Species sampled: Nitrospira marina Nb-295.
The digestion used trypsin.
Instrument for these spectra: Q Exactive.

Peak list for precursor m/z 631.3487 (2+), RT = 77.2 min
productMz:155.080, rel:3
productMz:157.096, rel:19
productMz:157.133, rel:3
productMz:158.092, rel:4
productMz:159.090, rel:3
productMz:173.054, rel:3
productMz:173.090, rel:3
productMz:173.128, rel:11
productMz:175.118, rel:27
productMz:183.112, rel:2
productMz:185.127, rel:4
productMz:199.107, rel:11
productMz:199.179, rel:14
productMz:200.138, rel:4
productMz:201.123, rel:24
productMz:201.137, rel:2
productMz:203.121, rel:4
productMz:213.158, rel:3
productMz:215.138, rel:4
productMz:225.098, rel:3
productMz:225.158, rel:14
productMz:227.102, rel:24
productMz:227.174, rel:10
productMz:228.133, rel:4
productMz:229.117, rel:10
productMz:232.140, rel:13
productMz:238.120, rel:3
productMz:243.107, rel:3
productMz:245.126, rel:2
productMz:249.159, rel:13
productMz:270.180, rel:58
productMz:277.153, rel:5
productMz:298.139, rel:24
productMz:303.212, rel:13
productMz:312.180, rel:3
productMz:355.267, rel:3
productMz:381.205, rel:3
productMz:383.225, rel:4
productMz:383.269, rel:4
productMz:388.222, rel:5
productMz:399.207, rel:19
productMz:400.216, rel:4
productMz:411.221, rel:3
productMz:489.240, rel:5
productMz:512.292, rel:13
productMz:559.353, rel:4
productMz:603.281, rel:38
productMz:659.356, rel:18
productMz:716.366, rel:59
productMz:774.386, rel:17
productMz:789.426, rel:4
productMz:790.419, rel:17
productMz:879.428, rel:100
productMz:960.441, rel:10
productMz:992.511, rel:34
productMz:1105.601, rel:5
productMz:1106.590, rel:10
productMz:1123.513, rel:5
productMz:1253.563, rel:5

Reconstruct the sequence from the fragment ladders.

Precursor (2+) at m/z 631.3487: neutral mass 1260.683 Da.

With water plus a proton (19.018) as the starting point, the y ladder from the C-terminus reads:
y1 175.118: +156.100 = R
y2 232.140: +57.022 = G
y4 489.240: +257.100 = a gap that may be A + W, or C(+57.02) + P, or E + Q (this step gives no order)
y5 603.281: +114.041 = N
y6 716.366: +113.085 = L/I
y7 879.428: +163.062 = Y
y8 992.511: +113.083 = L/I
y9 1105.601: +113.090 = L/I
Taking the last y ion from MH+ leaves 156.09 = a gap that may be R, or G + V (this step gives no order)

Reading the b ions from the N-terminus, with a proton (1.007) as the start:
b? 157.096: +156.089 = a gap that may be R, or G + V (this step gives no order)
b? 270.180: +113.084 = L/I

What the steps support is [156.089 Da]LLYLN[257.100 Da]GR; they leave the rest open. I and L are not distinguished.

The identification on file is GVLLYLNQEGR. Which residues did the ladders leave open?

GV weighs 156.090, for the gap of 156.089.
QE weighs 257.101, for the gap of 257.100.
Peptide mass: 1260.683 Da (calculated).

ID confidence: 99%
Fragment matches:
y7	879.428
y6	716.366
b3	270.180
y5	603.281
y8	992.511
y1	175.118
b2	157.096
internal LL-CO	199.179
internal LY-CO	249.159
y2	232.140
internal LL	227.174
y9	1105.601
internal LY	277.153
y4	489.240
y1-NH3	158.092
internal LN	228.133
internal LN-CO	200.138
internal VL	213.158
internal NQ	243.107